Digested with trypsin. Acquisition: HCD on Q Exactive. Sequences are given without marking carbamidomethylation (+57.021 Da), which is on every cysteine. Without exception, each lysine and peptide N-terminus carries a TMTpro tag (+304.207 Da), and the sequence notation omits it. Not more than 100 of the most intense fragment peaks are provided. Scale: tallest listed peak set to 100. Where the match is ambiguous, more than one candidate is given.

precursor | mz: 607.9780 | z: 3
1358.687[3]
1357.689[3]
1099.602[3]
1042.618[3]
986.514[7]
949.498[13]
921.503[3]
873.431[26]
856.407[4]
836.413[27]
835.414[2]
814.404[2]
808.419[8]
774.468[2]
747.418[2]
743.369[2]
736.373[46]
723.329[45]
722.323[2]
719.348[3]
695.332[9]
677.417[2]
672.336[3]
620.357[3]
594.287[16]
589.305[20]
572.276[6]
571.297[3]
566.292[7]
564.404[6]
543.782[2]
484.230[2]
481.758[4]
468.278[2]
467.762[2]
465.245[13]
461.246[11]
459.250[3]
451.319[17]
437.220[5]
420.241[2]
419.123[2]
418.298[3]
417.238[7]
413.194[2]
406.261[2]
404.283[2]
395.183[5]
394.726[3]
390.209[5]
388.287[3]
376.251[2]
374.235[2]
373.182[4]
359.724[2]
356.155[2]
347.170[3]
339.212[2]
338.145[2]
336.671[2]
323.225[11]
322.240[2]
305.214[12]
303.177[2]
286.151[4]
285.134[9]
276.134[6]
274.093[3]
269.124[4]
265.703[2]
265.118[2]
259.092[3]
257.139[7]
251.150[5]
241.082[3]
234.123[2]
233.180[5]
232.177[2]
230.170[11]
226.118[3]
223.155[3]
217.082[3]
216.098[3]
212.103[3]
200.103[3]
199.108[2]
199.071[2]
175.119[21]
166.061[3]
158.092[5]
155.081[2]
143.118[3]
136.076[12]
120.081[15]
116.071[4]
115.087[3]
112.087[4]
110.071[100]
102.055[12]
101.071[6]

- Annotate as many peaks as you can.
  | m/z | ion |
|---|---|
| 175.119 | y1 +R |
| 303.177 | y2 +Q |
| 390.209 | y3 +S |
| 461.246 | y4 +A |
| 589.305 | y5 +Q |
| 736.373 | y6 +F |
| 873.431 | y7 +H |
| 437.220 | y7²⁺ |
| 986.514 | y8 +L |
| 1099.602 | y9 +L |
| 1357.689 | y11 +EE |
| 465.245 | b1 +C |
| 594.287 | b2 +E |
| 723.329 | b3 +E |
| 836.413 | b4 +L |
| 949.498 | b5 +L |
| 543.782 | b6²⁺ +H |
| 158.092 | y1-NH3 |
| 286.151 | y2-NH3 |
| 373.182 | y3-NH3 |
| 571.297 | y5-H2O |
| 572.276 | y5-NH3 |
| 719.348 | y6-NH3 |
| 856.407 | y7-NH3 |
| 672.336 | b8-H2O²⁺ |
| 566.292 | a2 |
| 695.332 | a3 |
| 808.419 | a4 |
| 921.503 | a5 |
| 200.103 | internal-QA |
| 216.098 | internal-SQ |
| 223.155 | internal-LH-CO |
| 241.082 | internal-EE-H2O |
| 251.150 | internal-LH |
| 257.139 | internal-HF-CO |
| 259.092 | internal-EE |
| 276.134 | internal-FQ |
| 285.134 | internal-HF |
| 347.170 | internal-FQA |
| 413.194 | internal-HFQ |
| 484.230 | internal-HFQA |
| 101.071 | immonium Q |
| 102.055 | immonium E |
| 110.071 | immonium H |
| 112.087 | immonium R-NH3 |
| 120.081 | immonium F |
| 305.214 | tag ion |
| 1358.687 | y11 iso1 |

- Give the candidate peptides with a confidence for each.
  {"CEELLHFQASQR": 0.99}

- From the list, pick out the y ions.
  y1, y2, y3, y4, y5, y6, y7, y8, y9 and y11.

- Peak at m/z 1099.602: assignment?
  It is y9 at m/z 1099.602: the last 9 residues (LLHFQASQR), charge 1+.